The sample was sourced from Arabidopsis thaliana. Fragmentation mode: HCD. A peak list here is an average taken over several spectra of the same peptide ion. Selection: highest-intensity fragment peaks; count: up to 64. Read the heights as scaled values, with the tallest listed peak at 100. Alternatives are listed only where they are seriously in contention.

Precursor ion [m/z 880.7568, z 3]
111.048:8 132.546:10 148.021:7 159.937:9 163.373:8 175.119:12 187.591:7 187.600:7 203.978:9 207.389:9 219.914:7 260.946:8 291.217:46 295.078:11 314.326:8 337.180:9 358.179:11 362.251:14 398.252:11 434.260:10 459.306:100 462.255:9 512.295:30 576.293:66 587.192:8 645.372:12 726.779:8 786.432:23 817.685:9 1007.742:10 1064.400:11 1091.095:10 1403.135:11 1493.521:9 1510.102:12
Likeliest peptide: (+144.10)-M(+15.99)GINPIM(+15.99)M(+15.99)SAGELESGNAGEPAK(+144.10)
Estimated probability: 90%
Modified residues: an iTRAQ 4-plex tag on the N-terminus, oxidation on M1, oxidation on M7, oxidation on M8 and an iTRAQ 4-plex tag on K23
Formula: C103[13C]6H182N28[15N]2O39S3
Calculated mass: 2639.2485 Da
From protein: Ribulose bisphosphate carboxylase/oxygenase activase, chloroplastic (RCA, P10896)
Residues: 182-204
Taxon: Arabidopsis thaliana
Order not shown by the fragments: M1-I3, P5-I6, M7-A18, G19-E20
Assignments: 291.217: y1, 295.078: internal-M(+15.99)M(+15.99), 358.179: internal-PIM(+15.99), 362.251: y2, 398.252: b3-CH4SO, 434.260: a3, 459.306: y3, 462.255: b3, 512.295: b4-CH4SO, 576.293: b4, 645.372: y5, 786.432: b6